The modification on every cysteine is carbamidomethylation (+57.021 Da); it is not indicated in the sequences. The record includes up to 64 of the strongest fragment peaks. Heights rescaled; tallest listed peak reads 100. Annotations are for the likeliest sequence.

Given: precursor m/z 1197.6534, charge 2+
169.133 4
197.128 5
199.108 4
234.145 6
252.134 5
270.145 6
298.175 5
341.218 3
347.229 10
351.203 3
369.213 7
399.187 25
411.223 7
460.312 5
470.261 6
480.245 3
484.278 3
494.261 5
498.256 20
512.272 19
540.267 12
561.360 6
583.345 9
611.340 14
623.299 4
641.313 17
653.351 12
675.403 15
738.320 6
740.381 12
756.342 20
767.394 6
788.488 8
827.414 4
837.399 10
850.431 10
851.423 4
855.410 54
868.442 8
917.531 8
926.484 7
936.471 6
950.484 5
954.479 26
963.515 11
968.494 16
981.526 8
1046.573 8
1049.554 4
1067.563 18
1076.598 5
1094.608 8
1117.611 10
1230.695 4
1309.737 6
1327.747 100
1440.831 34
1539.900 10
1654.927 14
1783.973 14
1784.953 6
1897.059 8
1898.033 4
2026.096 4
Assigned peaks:
mz,ion
234.15,y_2
347.23,y_3
460.31,y_4
561.36,y_5
675.40,y_6
788.49,y_7
917.53,y_8
1046.57,y_9
1117.61,y_10
1230.70,y_11
1327.75,y_12
1440.83,y_13
1539.90,y_14
1654.93,y_15
1783.97,y_16
1897.06,y_17
2026.10,y_18
197.13,b_2
298.18,b_3
369.21,b_4
498.26,b_5
611.34,b_6
740.38,b_7
855.41,b_8
954.48,b_9
1067.56,b_10
1309.74,y_12-H2O
351.20,b_4-H2O
480.25,b_5-H2O
837.40,b_8-H2O
936.47,b_9-H2O
1049.55,b_10-H2O
169.13,a_2
341.22,a_4
470.26,a_5
583.35,a_6
827.41,a_8
926.48,a_9
199.11,int(PT)
252.13,int(PTA-H2O)
270.15,int(PTA)
399.19,int(PTAE)
411.22,int(PLAE)
512.27,int(PTAEL)
540.27,int(PLAEE)
641.31,int(PTAELE)
653.35,int(PLAEEI)
Ranking:
1. VPTAELEDVLPLAEEINTILSK [0.99]
Elemental formula: C107H180N24O37 | Monoisotopic mass: 2393.2941 Da | Precursor mass error: -0.8 ppm | Explained intensity: 82% | Backbone bonds with an ion: 19 of 21 | Observed mass: 2393.292 Da | Residues the ladder does not order: V1-P2, S21-K22

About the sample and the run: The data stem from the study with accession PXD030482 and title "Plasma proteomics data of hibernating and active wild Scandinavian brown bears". Biological source: Ursus arctos arctos. Digestion was done with trypsin. The measurements used Q Exactive HF as the mass spectrometer and HCD for fragmentation.